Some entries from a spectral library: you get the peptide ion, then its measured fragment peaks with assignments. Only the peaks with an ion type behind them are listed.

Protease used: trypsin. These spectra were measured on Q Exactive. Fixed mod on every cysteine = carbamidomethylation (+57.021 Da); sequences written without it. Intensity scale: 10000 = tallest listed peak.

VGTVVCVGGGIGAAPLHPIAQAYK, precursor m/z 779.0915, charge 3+
232.112|1193 = internal VC-CO
240.134|2825 = b3-H2O
258.145|1831 = b3
260.107|1282 = internal VC
310.176|609 = y2
329.218|900 = a4
339.203|2039 = b4-H2O
348.203|548 = internal PLH
357.213|1365 = b4
359.174|581 = internal VVC
381.213|642 = y3
410.240|381 = internal PIAQ
438.271|500 = b5-H2O
481.276|618 = internal PIAQA
509.273|339 = y4
580.309|928 = y5
598.300|625 = b6-H2O
790.446|8164 = y7
927.506|2522 = y8
1040.588|454 = y9
1137.642|10000 = y10
1208.680|2981 = y11
1279.724|879 = y12
1336.737|5659 = y13
1449.825|451 = y14
1563.856|735 = y16
1620.887|3413 = y17
1719.957|1372 = y18
1879.980|1003 = y19
Confidence in the match: confident